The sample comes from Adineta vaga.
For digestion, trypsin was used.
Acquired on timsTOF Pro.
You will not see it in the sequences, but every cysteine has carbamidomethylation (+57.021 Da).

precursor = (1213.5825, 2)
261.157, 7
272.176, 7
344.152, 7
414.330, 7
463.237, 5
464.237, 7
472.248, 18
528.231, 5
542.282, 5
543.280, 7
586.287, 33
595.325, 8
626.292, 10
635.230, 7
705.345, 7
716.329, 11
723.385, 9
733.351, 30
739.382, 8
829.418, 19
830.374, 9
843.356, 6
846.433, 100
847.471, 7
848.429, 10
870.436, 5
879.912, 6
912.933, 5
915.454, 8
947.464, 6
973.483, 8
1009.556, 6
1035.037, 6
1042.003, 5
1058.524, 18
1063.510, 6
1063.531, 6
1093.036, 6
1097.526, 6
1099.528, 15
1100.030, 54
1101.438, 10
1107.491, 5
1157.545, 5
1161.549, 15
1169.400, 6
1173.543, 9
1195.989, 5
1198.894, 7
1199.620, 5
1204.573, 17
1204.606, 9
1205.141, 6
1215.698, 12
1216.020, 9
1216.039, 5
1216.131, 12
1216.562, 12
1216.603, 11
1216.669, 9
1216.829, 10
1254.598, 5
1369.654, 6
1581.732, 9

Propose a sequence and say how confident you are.
IDDKNFLPDDSAGGIELYAMGGK
Posterior probability: 0.99
Could also be: none

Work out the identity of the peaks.
261.157 (y3), 463.237 (y5), 626.292 (y6), 739.382 (y7), 1042.003 (y20++), 1099.528 (y21++), 472.248 (b4), 586.287 (b5), 733.351 (b6), 846.433 (b7), 1058.524 (b9), 1173.543 (b10), 716.329 (b6-NH3), 829.418 (b7-NH3), 1204.573 (parent-H2O++)

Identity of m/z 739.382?
Peak m/z 739.382 -> y7: the last 7 residues (LYAMGGK), charge 1+.

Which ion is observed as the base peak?
At m/z 846.433 the ion is b7, which denotes the first 7 residues (IDDKNFL), charge 1+.